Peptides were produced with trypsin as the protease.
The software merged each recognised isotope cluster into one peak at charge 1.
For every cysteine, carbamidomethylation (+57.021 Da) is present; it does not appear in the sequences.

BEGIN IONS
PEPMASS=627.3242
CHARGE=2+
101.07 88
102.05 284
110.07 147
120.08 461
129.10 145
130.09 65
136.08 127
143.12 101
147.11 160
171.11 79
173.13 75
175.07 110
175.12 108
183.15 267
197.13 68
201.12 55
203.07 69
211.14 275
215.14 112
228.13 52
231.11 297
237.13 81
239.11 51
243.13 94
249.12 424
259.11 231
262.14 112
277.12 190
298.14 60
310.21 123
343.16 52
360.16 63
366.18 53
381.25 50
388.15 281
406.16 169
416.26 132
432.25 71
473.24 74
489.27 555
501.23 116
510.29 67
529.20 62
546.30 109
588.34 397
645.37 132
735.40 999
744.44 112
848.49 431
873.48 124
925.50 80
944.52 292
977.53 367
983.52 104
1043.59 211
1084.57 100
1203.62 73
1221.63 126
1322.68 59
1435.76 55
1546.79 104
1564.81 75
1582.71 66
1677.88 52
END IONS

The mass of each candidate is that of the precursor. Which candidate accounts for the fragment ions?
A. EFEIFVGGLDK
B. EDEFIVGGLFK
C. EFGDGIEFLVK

It's A: EFEIFVGGLDK. b and y ions matched: 10 for A, 1 for B and 4 for C.

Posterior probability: 99%
Assignments: 102.05: a1 | 120.08: imm. F | 129.10: y1-H2O | 130.09: y1-NH3 | 143.12: internal GL-CO | 147.11: y1 | 171.11: internal GL | 215.14: internal EI-CO | 228.13: internal GGL | 243.13: internal EI | 249.12: a2 | 259.11: b2-H2O | 262.14: y2 | 277.12: b2 | 343.16: internal GGLD | 388.15: b3-H2O | 406.16: b3 | 432.25: y4 | 489.27: y5 | 501.23: b4-H2O | 588.34: y6 | 735.40: y7 | 848.49: y8 | 977.53: y9